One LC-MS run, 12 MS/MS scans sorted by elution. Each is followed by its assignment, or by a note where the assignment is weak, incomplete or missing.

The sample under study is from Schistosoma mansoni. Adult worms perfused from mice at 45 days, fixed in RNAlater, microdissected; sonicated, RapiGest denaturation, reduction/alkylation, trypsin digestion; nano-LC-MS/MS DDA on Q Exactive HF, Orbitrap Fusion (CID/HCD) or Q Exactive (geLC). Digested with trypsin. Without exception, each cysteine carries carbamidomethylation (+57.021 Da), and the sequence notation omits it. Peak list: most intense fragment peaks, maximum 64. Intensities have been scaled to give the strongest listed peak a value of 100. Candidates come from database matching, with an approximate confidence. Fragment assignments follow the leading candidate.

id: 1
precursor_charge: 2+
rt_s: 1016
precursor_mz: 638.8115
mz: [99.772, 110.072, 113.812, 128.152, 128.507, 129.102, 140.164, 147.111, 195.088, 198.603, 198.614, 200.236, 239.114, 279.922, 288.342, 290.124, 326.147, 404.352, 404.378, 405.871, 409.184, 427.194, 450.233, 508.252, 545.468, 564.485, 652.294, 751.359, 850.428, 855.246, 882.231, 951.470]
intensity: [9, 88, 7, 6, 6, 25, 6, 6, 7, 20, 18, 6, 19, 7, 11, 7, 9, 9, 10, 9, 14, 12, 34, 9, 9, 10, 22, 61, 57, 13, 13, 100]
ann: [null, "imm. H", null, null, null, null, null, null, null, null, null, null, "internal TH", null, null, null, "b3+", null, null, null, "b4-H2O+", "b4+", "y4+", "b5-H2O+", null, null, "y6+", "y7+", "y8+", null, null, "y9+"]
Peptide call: STHTVVSDSTSR [fairly confident, 90%]

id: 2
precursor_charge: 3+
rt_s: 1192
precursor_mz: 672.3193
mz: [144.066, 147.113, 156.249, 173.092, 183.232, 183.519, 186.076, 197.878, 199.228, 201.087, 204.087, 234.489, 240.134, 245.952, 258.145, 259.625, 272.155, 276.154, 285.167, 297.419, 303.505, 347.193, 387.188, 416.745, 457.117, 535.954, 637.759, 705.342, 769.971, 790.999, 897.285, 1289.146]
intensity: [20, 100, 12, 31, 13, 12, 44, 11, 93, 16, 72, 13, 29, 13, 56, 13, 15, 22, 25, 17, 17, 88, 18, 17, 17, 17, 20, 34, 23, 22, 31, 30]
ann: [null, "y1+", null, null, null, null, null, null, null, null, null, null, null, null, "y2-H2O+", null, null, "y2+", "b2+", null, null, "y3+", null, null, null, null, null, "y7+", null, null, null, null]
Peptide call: QRPREEQAEADGTAEAEK [fairly confident, 90%]

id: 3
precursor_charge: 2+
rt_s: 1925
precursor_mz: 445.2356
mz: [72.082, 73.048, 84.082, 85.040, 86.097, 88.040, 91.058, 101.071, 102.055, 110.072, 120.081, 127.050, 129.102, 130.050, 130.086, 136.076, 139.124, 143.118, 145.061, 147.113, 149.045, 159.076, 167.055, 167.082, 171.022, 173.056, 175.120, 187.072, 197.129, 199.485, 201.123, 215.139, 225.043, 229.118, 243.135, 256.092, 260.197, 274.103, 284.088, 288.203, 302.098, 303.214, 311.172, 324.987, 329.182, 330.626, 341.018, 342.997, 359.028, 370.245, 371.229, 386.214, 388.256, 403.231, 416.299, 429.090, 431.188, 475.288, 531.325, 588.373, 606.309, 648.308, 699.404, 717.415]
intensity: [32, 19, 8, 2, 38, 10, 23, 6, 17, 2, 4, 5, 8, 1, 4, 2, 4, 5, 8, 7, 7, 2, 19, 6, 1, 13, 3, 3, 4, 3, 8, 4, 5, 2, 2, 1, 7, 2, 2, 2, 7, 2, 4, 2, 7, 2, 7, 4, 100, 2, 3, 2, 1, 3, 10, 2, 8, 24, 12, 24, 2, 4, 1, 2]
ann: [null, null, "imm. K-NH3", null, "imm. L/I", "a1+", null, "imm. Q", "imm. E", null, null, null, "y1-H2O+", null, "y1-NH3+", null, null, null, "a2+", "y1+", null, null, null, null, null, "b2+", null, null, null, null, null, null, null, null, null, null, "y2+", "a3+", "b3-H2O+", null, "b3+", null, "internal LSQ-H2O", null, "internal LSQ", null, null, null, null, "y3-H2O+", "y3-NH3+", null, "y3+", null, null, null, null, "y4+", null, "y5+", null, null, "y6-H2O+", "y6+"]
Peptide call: DGELSQLK [confident, 99%]

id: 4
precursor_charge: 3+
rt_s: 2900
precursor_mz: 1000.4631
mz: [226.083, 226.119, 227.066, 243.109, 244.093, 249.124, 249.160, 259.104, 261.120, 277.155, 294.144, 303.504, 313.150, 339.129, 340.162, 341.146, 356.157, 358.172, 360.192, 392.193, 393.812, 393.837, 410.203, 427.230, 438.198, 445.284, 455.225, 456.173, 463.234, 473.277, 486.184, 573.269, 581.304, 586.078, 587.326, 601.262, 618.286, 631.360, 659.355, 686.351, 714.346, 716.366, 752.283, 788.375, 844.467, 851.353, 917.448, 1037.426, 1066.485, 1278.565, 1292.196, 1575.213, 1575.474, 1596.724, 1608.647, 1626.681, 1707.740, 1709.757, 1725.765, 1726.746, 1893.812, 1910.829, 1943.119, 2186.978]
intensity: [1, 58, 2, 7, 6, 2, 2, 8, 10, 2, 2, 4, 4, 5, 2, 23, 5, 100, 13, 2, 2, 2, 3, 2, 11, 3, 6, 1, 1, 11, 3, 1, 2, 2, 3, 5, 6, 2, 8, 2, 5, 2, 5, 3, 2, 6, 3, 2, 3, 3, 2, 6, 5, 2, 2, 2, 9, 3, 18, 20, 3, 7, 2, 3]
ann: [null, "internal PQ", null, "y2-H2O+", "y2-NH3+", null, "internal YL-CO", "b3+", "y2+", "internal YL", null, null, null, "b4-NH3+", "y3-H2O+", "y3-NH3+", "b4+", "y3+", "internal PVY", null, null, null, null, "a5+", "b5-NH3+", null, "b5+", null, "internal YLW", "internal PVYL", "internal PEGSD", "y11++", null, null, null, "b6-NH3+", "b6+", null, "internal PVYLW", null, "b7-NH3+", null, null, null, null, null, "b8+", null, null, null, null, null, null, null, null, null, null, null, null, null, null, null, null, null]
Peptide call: SGNPVYLWPEGSDHEVSKPDSSSSVPQN [fairly confident, 90%]

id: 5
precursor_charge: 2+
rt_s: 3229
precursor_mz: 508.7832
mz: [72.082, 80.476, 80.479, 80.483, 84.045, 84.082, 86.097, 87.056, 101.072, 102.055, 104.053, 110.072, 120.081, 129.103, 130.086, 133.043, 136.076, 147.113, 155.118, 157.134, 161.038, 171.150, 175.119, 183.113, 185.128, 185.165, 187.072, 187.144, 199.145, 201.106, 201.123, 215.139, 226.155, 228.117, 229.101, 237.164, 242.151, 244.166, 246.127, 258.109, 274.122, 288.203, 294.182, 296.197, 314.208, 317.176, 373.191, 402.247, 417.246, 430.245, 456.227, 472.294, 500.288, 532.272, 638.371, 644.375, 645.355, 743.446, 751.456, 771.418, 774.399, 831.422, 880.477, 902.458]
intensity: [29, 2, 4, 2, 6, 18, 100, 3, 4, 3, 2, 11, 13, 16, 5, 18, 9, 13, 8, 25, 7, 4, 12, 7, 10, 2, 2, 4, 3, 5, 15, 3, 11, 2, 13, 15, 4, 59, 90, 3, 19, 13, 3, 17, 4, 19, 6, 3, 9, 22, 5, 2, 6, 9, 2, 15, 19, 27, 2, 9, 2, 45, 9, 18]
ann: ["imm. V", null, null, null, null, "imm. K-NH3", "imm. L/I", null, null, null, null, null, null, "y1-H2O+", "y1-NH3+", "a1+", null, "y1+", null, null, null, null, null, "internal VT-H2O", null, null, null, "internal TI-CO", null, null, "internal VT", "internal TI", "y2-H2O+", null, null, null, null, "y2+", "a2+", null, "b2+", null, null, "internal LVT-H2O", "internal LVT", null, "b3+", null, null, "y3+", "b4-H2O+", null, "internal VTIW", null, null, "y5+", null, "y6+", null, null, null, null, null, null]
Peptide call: CLVTIWPK [confident, 99%]

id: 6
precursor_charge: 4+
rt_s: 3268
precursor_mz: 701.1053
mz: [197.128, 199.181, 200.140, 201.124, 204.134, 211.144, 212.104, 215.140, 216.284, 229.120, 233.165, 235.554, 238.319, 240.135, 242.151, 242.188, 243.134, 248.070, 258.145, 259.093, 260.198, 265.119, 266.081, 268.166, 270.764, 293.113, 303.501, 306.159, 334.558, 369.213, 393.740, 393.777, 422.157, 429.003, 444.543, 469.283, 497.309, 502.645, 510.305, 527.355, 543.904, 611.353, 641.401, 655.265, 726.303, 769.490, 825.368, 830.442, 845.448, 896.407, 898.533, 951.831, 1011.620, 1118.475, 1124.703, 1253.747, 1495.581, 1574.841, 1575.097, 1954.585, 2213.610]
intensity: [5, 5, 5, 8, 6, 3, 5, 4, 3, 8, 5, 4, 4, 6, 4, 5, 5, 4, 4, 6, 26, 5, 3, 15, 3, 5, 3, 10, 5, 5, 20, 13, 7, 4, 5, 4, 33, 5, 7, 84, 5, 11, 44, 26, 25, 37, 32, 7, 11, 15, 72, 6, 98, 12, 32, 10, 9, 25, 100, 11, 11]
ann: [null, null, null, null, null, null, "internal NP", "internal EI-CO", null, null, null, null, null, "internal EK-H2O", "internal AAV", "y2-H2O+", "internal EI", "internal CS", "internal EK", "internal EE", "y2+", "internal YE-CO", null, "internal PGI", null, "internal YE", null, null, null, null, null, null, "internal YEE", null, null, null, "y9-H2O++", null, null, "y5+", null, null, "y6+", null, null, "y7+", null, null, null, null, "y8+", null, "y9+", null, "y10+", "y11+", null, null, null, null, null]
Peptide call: IAAQCSHAAVSCYEEIIEKNPGILK [fairly confident, 90%]

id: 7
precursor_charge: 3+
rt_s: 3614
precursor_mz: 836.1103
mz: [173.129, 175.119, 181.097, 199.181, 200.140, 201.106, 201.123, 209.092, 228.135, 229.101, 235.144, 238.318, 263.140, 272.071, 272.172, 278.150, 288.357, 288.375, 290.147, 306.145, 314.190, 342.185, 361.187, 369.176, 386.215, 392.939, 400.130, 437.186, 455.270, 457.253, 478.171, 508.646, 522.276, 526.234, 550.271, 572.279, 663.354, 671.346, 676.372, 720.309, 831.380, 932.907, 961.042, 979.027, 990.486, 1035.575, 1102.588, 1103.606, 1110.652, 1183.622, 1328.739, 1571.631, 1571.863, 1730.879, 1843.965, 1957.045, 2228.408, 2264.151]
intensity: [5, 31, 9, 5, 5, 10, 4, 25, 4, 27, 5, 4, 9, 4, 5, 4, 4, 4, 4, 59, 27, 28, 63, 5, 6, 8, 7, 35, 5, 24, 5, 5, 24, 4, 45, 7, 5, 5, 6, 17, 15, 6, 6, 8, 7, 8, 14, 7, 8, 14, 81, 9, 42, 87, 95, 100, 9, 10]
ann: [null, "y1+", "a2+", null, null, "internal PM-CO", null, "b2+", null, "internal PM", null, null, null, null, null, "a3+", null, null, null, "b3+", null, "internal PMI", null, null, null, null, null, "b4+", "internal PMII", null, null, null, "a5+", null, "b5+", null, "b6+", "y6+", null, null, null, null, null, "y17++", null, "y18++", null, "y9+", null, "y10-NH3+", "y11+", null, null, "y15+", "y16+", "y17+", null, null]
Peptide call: (-17.03)-QPPMIILGETDKPIYRPGENVR [fairly confident, 90%]

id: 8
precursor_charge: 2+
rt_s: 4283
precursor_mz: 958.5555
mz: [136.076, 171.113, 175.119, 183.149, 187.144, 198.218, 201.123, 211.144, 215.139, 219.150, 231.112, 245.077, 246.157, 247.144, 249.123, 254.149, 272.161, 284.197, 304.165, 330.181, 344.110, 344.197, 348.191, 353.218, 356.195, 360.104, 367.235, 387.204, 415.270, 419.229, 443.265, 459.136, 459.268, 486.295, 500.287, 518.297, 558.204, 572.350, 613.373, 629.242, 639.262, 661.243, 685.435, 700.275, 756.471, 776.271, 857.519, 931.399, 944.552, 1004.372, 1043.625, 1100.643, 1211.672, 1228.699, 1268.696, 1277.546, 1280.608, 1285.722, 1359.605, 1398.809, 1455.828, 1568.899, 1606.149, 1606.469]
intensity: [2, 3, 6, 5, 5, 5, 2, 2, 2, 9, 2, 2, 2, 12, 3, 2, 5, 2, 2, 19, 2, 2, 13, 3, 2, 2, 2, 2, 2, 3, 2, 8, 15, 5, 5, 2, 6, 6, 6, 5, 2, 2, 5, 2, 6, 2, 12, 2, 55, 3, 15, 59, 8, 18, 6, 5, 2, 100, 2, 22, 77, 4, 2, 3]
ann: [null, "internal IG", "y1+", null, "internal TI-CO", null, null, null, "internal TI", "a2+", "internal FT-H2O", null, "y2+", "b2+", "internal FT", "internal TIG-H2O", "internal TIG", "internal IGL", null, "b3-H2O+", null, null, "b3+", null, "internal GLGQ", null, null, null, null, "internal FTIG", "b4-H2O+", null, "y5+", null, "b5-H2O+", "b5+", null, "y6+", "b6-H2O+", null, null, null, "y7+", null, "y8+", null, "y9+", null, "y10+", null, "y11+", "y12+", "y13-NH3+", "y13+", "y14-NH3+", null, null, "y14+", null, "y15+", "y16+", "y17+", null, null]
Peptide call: VFTIGLGQGVSTALIGGVAR [confident, 99%]

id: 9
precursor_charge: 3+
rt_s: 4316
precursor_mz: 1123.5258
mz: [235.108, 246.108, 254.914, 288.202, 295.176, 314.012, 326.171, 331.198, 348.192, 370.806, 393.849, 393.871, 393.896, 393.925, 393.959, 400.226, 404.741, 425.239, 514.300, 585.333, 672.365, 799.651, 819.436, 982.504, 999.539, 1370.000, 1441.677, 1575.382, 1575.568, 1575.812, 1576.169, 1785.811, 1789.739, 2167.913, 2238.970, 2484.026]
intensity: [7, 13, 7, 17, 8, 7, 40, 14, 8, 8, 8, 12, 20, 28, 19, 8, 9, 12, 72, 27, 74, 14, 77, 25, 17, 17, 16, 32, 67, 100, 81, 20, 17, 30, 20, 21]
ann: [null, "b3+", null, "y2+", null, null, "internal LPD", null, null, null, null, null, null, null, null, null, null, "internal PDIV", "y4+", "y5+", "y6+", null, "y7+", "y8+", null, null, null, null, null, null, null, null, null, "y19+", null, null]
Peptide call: ASSLPDIVLTGFGHESDSDETNNYFSAPELR [fairly confident, 90%]

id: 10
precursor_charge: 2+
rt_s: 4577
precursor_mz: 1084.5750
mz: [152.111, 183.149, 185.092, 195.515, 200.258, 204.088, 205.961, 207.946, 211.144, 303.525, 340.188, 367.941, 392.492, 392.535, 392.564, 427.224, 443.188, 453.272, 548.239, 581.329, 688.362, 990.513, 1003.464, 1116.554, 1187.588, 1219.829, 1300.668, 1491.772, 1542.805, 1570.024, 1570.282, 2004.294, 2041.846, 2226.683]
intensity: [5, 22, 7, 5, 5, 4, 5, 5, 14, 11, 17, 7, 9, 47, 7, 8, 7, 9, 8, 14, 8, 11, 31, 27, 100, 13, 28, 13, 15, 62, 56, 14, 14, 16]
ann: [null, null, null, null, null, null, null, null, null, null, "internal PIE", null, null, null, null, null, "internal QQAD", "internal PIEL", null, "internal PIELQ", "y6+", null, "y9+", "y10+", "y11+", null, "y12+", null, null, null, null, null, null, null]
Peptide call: VTSPIELQIAIDEAVQQADK [fairly confident, 90%]

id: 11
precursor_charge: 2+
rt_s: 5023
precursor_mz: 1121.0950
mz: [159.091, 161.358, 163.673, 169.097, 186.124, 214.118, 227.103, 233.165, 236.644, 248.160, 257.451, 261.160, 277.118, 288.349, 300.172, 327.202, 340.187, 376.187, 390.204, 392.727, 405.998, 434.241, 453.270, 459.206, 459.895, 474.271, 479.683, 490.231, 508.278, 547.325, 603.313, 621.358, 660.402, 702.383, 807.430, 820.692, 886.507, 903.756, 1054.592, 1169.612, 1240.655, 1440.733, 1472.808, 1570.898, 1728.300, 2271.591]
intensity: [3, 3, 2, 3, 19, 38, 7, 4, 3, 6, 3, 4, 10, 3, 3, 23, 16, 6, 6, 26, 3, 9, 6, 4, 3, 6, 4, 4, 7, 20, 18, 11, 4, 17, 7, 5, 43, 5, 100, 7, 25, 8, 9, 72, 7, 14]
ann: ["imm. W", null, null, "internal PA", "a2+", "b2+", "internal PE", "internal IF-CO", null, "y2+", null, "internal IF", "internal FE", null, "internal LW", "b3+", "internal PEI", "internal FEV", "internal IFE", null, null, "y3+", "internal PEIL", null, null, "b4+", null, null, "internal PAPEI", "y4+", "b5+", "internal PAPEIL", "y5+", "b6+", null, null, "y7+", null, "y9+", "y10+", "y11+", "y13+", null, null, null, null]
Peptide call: NVIFEVVAEADPAPEILWTK [confident, 99%]

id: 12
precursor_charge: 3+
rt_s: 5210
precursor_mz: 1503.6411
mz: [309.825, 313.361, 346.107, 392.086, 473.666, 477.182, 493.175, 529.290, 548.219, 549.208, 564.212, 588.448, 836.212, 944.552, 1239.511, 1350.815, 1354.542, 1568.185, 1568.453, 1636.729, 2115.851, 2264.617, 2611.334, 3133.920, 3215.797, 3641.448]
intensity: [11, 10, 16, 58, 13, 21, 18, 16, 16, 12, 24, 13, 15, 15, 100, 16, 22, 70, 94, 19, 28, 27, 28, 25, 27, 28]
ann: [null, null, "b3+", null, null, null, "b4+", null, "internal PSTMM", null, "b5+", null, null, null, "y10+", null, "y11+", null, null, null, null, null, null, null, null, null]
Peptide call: (-17.03)-QSM(+15.99)FALEPVDDFDLDHWGNFEPIHSLDDPSTMMEQMER [tentative, 60%]